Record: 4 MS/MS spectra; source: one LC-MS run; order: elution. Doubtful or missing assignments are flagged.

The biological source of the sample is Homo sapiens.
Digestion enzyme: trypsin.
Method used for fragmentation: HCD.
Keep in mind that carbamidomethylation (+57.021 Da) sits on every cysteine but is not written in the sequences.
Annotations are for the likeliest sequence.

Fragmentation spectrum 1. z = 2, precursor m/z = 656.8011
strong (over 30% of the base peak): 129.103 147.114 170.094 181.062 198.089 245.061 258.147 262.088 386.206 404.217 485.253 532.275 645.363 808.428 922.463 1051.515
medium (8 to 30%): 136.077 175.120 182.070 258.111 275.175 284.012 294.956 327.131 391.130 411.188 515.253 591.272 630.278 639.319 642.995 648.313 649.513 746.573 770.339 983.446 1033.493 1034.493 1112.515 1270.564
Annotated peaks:
147.114: y1
275.175: y2
404.217: y3
532.275: y4
645.363: y5
808.428: y6
922.463: y7
1051.515: y8
262.088: b2
391.130: b3
129.103: y1-H2O
258.147: y2-NH3
386.206: y3-H2O
515.253: y4-NH3
1033.493: y8-H2O
1034.493: y8-NH3
591.272: y9-NH3++
198.089: b2-CH4SO
245.061: b2-NH3
327.131: b3-CH4SO
258.111: int QE
136.077: immonium Y
Proposed peptides: {"NM(+15.99)ENYLQEQK": "99%"}

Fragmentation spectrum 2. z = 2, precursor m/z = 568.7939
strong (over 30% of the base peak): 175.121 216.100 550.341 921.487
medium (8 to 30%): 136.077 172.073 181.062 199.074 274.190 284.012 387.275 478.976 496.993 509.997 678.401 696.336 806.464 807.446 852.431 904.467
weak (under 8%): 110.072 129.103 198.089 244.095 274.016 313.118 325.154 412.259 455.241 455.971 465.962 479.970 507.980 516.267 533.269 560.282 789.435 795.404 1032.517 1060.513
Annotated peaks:
175.121: y1
274.190: y2
387.275: y3
550.341: y4
678.401: y5
807.446: y6
921.487: y7
216.100: b2
904.467: y7-NH3
1032.517: y8-NH3
198.089: b2-H2O
199.074: b2-NH3
313.118: b3-NH3
560.282: p-NH3++
244.095: int NQ(+0.98)
136.077: immonium Y
Proposed peptides: {"SQNQ(+0.98)QYLVR": "80%", "SQN(+0.98)QQYLVR": "20%"}
These differ only in where the modification sits.

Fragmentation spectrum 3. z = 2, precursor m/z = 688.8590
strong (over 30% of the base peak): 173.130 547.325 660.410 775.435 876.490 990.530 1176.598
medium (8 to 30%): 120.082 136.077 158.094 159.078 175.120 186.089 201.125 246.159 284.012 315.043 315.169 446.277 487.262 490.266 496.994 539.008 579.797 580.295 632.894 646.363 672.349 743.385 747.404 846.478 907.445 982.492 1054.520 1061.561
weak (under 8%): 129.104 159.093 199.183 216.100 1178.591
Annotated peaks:
175.120: y1
246.159: y2
446.277: y4
547.325: y5
660.410: y6
775.435: y7
876.490: y8
990.530: y9
1061.561: y10
1176.598: y11
201.125: b2
158.094: y1-NH3
579.797: y11-H2O++
173.130: a2
186.089: int AN
216.100: int NT
580.295: y11-H2O++ isotope
Proposed peptides: {"SLN(+0.98)ANTDITSLAR": "99%"}

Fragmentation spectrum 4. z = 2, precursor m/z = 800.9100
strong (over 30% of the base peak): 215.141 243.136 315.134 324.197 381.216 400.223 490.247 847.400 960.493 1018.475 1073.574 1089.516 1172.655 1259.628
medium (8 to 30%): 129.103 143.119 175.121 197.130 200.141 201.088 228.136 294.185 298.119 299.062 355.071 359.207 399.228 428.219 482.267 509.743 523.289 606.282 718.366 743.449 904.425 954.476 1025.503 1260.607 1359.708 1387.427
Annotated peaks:
175.121: y1
359.207: y3
490.247: y4
718.366: y6
847.400: y7
960.493: y8
1073.574: y9
1172.655: y10
201.088: b2
315.134: b3
428.219: b4
400.223: a4
Proposed peptides: {"AENIVLLELDMPSR selected as M+1": "90%"}